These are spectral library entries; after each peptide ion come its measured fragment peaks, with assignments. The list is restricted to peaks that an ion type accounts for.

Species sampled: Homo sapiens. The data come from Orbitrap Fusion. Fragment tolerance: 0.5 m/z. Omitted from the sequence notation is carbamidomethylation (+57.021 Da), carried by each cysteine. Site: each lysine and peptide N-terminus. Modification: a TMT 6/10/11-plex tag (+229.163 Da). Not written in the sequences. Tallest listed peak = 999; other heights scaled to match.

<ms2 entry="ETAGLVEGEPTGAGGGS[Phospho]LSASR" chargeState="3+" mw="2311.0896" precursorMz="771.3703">
<MZ>262.01 333.22 420.20 465.42 531.32 550.53 558.36 599.44 663.90 677.03 685.75 692.41 701.29 702.24 716.31 721.56 757.27 773.41 800.43 801.35 814.31 841.33 871.28 872.25 898.19 929.41 930.36 976.88 999.39 1000.21 1099.44 1100.45 1115.49 1116.46 1197.48 1198.41 1313.54</MZ>
<h>75 96 151 103 43 433 103 999 44 211 39 215 254 89 85 426 205 99 378 204 63 69 311 187 316 255 170 50 72 57 85 91 699 539 261 180 45</h>
<label>"y2" "y3" "y4" "b7++" "b3" "y12++" "b9++" "y13++" "y14++" "b12-H2O++" "b12++" "y15++" "b5" "b5 M+1" "y8-H3PO4" "b13++" "y7" "y9-H3PO4" "b6" "b6 M+1" "y8" "b17-H3PO4++" "y9" "y9 M+1" "b18-H3PO4++" "b7" "b7 M+1" "b20-H3PO4++" "y11" "y11 M+1" "y13-H3PO4" "y12" "b9" "b9 M+1" "y13" "y13 M+1" "b11"</label>
</ms2>
Match probability: 0.98